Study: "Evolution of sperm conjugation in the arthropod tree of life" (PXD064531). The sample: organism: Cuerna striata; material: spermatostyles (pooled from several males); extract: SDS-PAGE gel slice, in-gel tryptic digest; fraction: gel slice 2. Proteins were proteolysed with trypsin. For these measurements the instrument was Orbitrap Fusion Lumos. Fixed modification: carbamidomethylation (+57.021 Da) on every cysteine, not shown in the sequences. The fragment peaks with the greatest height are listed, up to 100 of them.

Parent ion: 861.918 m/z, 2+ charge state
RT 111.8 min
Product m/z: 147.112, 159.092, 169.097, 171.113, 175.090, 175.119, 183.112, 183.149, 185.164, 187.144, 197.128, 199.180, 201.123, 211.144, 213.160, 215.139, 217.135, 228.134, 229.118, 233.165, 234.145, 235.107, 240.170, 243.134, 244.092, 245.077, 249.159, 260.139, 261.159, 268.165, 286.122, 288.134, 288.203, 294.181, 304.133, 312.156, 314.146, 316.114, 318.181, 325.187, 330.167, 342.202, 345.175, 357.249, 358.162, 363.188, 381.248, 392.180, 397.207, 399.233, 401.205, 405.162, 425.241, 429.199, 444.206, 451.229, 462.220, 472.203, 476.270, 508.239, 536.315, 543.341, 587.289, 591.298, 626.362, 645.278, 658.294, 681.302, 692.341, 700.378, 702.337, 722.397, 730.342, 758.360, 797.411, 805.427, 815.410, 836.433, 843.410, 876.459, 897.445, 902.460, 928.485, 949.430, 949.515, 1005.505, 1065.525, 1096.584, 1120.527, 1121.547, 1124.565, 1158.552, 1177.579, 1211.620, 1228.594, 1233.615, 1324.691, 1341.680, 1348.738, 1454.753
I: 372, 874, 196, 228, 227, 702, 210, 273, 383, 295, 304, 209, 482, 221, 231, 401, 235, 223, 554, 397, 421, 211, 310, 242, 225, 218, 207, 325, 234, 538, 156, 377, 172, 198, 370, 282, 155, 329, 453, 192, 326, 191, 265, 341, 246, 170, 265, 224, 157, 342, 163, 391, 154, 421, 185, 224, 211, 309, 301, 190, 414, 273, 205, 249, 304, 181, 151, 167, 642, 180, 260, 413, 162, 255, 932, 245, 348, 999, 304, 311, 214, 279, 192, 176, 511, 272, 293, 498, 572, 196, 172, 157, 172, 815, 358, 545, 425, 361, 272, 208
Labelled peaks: 147.112 [y1 +K]; 234.145 [y2 +S]; 363.188 [y3 +E]; 476.270 [y4 +I]; 591.298 [y5 +D]; 692.341 [y6 +T]; 805.427 [y7 +I]; 876.459 [y8 +A]; 1005.505 [y9 +E]; 1120.527 [y10 +D]; 1233.615 [y11 +I]; 304.133 [b3 +MAT]; 345.175 [y3-H2O]; 286.122 [b3-H2O]; 472.203 [b4-H2O]; 175.090 [a2]; 312.156 [internal ITD-H2O]; 316.114 [internal DEA]; 330.167 [internal ITD]; 358.162 [internal IDE]; 429.199 [internal IDEA]; 159.092 [imm. W]
Match: MATWIDEAITDIESK (firm, 99%)
Molecular formula: C75H119N17O27S | Backbone bonds with an ion: 12 of 14 | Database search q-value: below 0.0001